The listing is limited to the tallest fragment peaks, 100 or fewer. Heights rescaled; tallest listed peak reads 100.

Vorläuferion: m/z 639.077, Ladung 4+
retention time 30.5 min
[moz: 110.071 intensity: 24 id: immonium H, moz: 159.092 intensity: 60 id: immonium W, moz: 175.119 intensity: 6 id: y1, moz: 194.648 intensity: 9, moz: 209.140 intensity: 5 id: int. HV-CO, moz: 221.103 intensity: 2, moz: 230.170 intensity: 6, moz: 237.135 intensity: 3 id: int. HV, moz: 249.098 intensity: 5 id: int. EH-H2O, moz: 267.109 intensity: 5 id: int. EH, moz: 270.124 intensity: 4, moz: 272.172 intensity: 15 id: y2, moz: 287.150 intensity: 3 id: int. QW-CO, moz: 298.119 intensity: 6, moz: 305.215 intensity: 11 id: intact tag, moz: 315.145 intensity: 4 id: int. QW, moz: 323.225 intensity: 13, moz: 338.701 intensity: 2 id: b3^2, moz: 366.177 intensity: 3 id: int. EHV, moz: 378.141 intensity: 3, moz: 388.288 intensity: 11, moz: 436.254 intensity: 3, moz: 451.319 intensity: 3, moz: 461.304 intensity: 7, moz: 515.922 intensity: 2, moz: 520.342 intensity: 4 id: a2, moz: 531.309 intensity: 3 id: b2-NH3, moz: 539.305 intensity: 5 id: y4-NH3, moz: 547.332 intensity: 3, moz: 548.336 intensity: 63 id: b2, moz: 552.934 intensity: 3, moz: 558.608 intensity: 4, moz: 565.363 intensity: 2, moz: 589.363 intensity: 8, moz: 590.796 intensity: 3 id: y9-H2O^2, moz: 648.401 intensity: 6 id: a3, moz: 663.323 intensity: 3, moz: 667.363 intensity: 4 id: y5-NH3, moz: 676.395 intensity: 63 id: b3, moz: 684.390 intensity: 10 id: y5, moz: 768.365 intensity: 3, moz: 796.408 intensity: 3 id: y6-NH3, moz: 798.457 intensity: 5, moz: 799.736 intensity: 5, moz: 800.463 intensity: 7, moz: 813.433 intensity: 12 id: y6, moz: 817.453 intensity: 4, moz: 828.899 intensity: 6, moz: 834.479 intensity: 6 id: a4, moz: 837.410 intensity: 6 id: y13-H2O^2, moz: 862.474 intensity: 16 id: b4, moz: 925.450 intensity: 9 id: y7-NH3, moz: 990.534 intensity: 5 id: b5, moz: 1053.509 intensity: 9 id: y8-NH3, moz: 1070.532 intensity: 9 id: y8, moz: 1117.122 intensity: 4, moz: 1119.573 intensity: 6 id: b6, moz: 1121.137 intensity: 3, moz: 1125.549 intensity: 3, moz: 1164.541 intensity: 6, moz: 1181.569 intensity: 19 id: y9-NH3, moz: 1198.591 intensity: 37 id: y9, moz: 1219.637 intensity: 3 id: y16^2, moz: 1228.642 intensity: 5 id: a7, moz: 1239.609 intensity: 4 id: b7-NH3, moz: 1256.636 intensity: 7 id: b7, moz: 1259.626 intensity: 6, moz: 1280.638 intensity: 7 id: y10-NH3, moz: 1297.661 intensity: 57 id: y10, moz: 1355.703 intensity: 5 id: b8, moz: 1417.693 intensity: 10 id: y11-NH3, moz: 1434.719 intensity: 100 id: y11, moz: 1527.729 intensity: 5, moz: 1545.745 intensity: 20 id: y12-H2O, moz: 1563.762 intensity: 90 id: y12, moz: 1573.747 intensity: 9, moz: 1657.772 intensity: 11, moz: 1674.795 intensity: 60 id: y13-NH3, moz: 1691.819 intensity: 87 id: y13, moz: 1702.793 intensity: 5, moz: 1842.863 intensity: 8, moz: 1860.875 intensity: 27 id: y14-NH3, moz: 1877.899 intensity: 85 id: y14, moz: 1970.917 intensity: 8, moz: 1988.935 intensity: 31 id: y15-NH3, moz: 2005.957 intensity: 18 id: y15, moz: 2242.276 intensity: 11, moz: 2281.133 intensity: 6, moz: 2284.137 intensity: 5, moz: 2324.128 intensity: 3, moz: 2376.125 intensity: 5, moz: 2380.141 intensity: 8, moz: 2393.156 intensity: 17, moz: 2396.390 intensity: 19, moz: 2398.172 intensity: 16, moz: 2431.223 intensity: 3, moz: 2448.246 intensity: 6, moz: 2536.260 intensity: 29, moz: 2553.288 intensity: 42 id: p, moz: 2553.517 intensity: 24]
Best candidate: DK(+304.21)QWQEHVQQEEQQRPR (99%)
PTMs: a TMTpro tag on K2; Species: Rattus norvegicus; Observed mass: 2552.279 Da

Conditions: The biological source of the sample is Rattus norvegicus. Sample details: material: hippocampus; time: young adult (8 weeks old at start); tmt mix: ethanol gavage and water gavage rats; fraction: 9. Peptides were produced with trypsin as the protease. For these measurements the instrument was Q Exactive HF.